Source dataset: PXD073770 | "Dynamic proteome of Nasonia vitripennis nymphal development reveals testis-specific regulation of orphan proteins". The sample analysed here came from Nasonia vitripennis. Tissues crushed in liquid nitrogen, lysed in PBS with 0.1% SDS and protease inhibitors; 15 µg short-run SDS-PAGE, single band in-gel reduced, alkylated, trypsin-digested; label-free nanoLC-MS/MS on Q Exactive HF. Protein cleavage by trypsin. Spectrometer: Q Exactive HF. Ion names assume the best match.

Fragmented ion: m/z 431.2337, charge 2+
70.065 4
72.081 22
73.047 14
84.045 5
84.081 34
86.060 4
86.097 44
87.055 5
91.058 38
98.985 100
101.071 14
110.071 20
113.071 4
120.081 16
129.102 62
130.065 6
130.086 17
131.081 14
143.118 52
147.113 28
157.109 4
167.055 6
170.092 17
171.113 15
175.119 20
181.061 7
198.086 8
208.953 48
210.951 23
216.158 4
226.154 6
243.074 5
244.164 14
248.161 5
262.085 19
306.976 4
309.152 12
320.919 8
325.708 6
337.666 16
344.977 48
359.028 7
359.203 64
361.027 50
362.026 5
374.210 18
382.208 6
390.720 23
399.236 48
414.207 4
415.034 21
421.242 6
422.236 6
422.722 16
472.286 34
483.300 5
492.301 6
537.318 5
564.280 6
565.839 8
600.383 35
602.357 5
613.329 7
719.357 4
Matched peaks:
175.119  y1 +R
359.203  y3 +PS
472.286  y4 +I
600.383  y5 +K
374.210  y6++ +M[Oxidation]
262.085  b2 +NM[Oxidation]
157.109  y1-H2O
198.086  b2-CH4SO
87.055  a1
399.236  p-CH4SO++
422.722  p-NH3++
70.065  imm. P
84.081  imm. K-NH3
86.097  imm. L/I
Peptide matches:
* NM[Oxidation]KIPSR | high, 99%
Chemical formula: C35H64N12O11S | Calculated monoisotopic mass: 860.4538 Da | Precursor mass error: -1.1 ppm | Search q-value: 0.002 | Species: Nasonia vitripennis | Precursor neutral mass: 860.453 Da | Order not fixed by the main ion series: P5-S6